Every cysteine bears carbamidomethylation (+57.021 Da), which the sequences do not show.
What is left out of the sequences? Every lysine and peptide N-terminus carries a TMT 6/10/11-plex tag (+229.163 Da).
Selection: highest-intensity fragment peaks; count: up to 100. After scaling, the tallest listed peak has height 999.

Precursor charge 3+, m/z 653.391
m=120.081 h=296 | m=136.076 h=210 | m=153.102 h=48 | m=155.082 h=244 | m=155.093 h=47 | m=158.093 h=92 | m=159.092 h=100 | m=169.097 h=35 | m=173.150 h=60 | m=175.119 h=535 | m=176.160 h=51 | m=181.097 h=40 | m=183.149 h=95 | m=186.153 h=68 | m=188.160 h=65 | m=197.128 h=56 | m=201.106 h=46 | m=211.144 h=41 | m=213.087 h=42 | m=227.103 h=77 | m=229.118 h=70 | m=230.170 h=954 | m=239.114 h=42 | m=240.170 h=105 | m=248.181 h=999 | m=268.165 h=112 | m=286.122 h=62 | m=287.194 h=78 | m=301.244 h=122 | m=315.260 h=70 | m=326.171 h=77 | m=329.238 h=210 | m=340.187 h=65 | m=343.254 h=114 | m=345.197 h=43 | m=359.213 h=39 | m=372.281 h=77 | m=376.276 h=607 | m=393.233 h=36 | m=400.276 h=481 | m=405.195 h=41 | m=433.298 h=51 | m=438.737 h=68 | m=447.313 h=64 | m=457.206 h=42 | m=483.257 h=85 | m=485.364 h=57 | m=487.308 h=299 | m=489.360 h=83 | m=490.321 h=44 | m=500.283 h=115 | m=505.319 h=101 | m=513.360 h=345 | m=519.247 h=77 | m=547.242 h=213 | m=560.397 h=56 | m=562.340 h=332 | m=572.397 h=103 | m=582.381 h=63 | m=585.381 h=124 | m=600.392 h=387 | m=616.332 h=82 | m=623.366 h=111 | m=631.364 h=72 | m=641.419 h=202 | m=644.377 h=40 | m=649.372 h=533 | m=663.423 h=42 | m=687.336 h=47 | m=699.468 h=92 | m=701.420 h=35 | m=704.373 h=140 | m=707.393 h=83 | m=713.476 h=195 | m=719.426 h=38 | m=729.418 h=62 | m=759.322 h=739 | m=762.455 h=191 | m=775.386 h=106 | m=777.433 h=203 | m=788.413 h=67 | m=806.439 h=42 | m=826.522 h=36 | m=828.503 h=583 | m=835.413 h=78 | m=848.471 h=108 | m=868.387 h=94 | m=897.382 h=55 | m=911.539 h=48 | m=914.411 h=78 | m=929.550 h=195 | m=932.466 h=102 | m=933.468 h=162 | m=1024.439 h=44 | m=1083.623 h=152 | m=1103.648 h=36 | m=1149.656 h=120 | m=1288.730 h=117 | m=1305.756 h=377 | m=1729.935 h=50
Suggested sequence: GISIIDTPGILSGEK
Chance of being right: 0.99
Other contenders: none in contention
Modifications: only the fixed ones
Backbone bonds with an ion: 13 of 14
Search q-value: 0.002
Precursor neutral mass: 1957.151 Da
Stretches of unproven order: P8-G9
Explained peaks: 230.170 is whole tag, 268.165 is internal PGI, 287.194 is b(1)+, 372.281 is a(2)+, 376.276 is y(1)+, 400.276 is b(2)+, 487.308 is b(3)+, 505.319 is y(2)+, 562.340 is y(3)+, 572.397 is a(4)+, 582.381 is b(4)-H2O+, 600.392 is b(4)+, 631.364 is y(4)-H2O+, 649.372 is y(4)+, 713.476 is b(5)+, 762.455 is y(5)+, 828.503 is b(6)+, 911.539 is b(7)-H2O+, 929.550 is b(7)+, 1083.623 is b(9)+

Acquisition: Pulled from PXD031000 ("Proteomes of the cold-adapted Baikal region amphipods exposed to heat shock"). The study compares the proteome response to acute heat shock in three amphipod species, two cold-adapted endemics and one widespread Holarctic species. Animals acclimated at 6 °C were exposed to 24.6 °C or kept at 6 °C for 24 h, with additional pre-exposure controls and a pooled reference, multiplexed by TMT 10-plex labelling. Recorded for this sample: organism: Eulimnogammarus verrucosus; material: whole body; mixed conditions: heat shock (24.6 °C, 24 h), control 6 °C before and after exposition, pooled reference. Proteins were proteolysed with trypsin. Tandem mass spectra were obtained on Q Exactive. Note that fragments of known charge are reported as if singly charged.